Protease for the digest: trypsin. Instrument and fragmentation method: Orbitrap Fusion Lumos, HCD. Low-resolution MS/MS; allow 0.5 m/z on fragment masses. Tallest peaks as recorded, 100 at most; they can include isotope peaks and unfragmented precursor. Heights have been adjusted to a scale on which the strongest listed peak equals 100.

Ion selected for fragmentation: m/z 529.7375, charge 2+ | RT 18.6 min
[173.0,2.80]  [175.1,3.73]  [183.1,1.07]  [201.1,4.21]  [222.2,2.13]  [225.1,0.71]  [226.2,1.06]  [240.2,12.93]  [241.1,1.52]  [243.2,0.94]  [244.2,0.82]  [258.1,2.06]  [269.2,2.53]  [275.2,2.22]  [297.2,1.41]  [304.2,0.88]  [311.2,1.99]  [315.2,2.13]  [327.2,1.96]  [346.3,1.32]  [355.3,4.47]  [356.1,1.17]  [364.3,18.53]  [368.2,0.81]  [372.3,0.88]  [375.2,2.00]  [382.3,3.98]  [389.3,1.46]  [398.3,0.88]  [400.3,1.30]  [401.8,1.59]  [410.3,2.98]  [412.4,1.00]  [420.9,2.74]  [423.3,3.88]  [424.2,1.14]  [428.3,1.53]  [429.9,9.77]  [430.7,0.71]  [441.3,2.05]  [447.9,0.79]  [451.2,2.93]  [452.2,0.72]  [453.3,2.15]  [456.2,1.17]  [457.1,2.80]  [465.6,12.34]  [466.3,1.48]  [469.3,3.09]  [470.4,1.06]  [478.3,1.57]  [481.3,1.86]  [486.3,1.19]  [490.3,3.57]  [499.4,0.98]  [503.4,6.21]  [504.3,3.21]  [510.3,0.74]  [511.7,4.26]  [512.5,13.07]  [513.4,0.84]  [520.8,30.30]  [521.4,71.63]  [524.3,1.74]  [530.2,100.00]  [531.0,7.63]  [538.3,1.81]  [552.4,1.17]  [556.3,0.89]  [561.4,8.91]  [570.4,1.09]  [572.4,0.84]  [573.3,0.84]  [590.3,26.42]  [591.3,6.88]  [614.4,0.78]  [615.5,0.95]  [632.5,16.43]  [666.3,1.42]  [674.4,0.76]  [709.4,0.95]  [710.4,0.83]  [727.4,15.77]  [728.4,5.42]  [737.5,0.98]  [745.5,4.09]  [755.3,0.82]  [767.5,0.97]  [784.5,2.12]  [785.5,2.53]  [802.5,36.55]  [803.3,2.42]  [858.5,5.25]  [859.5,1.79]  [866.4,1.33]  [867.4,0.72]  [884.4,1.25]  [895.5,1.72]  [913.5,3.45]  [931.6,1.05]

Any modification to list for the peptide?
No, none to report.

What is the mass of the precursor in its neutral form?
Mass (neutral) 1057.460 Da, computed as (m/z − 1.00728) × 2.

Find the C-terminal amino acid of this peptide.
That is arginine (R).

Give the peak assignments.
175.1	y1
201.1	b2
364.3	y6²⁺
375.2	y3
429.9	y7²⁺
451.2	b4-H2O
452.2	b4-H2O 13C
465.6	y8²⁺
469.3	b4
470.4	b4 13C
503.4	y4
520.8	precursor-H2O²⁺
538.3	b5-H2O
590.3	y5
591.3	y5 13C
727.4	y6
728.4	y6 13C
858.5	y7
859.5	y7 13C

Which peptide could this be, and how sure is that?
EAMHSQAER
How sure: 0.99
Competing matches: -

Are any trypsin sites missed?
No missed sites.

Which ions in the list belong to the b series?
b2 and b4.

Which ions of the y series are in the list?
y1, y3, y4, y5, y6, y7 and y8.